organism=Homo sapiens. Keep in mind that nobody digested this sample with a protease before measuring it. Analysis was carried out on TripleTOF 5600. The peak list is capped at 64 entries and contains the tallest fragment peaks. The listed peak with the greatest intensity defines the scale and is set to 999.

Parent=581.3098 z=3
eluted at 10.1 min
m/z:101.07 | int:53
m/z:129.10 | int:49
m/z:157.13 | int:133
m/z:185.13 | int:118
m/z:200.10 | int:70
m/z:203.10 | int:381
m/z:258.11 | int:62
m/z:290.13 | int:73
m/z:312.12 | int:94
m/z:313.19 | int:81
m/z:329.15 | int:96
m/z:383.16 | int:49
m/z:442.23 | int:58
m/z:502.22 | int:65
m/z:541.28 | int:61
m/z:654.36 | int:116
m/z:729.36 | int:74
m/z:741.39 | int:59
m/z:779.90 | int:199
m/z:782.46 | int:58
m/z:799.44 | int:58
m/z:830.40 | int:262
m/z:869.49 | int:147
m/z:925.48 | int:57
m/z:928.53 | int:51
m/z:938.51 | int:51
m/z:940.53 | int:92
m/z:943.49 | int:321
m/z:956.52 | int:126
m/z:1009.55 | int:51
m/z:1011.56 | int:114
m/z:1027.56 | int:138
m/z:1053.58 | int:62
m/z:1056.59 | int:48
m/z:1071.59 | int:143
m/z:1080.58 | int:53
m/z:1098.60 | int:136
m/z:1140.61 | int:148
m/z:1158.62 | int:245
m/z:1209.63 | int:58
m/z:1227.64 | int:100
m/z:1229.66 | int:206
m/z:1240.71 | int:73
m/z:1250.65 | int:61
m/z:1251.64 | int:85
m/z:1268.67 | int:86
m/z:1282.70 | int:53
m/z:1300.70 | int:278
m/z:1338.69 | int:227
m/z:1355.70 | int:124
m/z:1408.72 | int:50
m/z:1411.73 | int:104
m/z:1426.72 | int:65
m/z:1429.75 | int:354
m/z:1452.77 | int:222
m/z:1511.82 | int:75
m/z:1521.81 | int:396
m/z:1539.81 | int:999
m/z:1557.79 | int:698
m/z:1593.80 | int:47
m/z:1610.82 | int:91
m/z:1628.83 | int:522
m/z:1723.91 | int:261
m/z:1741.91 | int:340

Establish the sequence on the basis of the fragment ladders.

In neutral form, the 3+ precursor at m/z 581.3098 has a mass of 1740.908 Da.

Series: y; read from: C-terminus; start: water plus a proton (19.018):
y2 203.10: +184.08 = a gap (could be P + S, in either order)
y3 290.13: +87.03 = S
y5 502.22: +212.09 = a gap (could be D + P, in either order)
y7 729.36: +227.14 = a gap (could be A + R, or L/I + N, or Q + V, in either order)
y8 830.40: +101.04 = T
y9 943.49: +113.09 = L/I
y10 1071.59: +128.10 = K
y11 1158.62: +87.03 = S
y12 1229.66: +71.04 = A
y13 1300.70: +71.04 = A
y14 1429.75: +129.05 = E
y15 1557.79: +128.04 = Q
y16 1628.83: +71.04 = A
Step from the final y ion to the whole peptide (MH+): 113.08 = L/I

Stepping through the b ions from the N-terminus, beginning from a proton (1.007):
b2 185.13: +184.12 = a gap (could be A + L/I, in either order)
b3 313.19: +128.06 = Q
b4 442.23: +129.04 = E
b? 799.44: +357.21 = a gap that this step does not resolve
b? 1240.71: +441.27 = a gap that this step does not resolve
b? 1539.81: +299.10 = a gap that this step does not resolve
Last b -> MH+ - H2O (whole peptide): 184.09 = a gap (could be P + S, in either order)

Reading, N- to C-terminus: LAQEAASKLT[gap 227.14][gap 212.09]S[gap 184.08] (unresolved stretches are given as masses). Read L as L or I.

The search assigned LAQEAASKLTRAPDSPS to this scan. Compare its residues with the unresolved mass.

- RA: calculated 227.138, observed 227.14
- PD: calculated 212.080, observed 212.09
- PS: calculated 184.085, observed 184.08
The whole peptide comes to 1740.901 Da, against 1740.908 measured.

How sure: almost certain
Peak labels: y2 = 203.10, y3 = 290.13, y5 = 502.22, y7 = 729.36, y8 = 830.40, y9 = 943.49, y10 = 1071.59, y11 = 1158.62, y12 = 1229.66, y13 = 1300.70, y14 = 1429.75, y15 = 1557.79, y16 = 1628.83, b2 = 185.13, b3 = 313.19, b4 = 442.23, b8 = 799.44, b12 = 1240.71, b14 = 1452.77, b15 = 1539.81, y9-H2O = 925.48, y10-H2O = 1053.58, y11-H2O = 1140.61, y13-H2O = 1282.70, y14-H2O = 1411.73, y16-H2O = 1610.82, b15-H2O = 1521.81, a2 = 157.13, a15 = 1511.82, parent = 1741.91, int(AQ) = 200.10, int(QE) = 258.11, int(AQE) = 329.15, Imm-Q = 101.07